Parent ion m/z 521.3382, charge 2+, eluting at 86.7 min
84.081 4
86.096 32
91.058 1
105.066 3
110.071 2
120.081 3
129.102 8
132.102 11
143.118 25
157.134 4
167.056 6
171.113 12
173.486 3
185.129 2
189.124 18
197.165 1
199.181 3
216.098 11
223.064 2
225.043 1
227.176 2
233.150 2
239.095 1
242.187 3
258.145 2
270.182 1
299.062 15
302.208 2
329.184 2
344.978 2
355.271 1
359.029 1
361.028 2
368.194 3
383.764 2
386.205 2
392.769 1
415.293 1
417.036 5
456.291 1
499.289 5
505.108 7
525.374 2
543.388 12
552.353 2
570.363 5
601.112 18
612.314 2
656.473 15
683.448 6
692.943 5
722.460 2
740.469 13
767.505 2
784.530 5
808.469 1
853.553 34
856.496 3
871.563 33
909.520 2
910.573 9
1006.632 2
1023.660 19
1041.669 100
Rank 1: GLSQIKLLGL
Match confidence: almost certain, 99%
Formula: C48H88N12O13 | Mass error: +2.4 ppm | Bond coverage: 8 of 9 | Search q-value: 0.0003 | Measured neutral mass: 1040.662 Da | Residues whose order the peaks leave open: G1-L2
Labelled peaks: {"K-NH3 immonium": 84.081, "L/I immonium": 86.096, "y1": 132.102, "a2": 143.118, "b2": 171.113, "y2": 189.124, "LL-CO internal": 199.181, "SQ internal": 216.098, "LL internal": 227.176, "IK internal": 242.187, "b3": 258.145, "y3": 302.208, "LSQ internal": 329.184, "IKL internal": 355.271, "b4-H2O": 368.194, "b4": 386.205, "y7++": 392.769, "y4": 415.293, "b5": 499.289, "y5": 543.388, "y6": 656.473, "b7-H2O": 722.460, "b7": 740.469, "y7-NH3": 767.505, "y7": 784.530, "b8": 853.553, "y8": 871.563, "b9": 910.573, "prec": 1041.669}

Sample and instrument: Sampled organism(s): Homo sapiens. The sample: run type: fraction series; strain: SK-N-MC expressing HLA-A*02:01; material: cells; health: Ewing sarcoma; treatment: untreated; extract: HLA class I peptides (bb7.2 immunoprecipitation); fraction: 7. The spectra come from peptides that were not subjected to protease digestion. Source instrument: Orbitrap Fusion.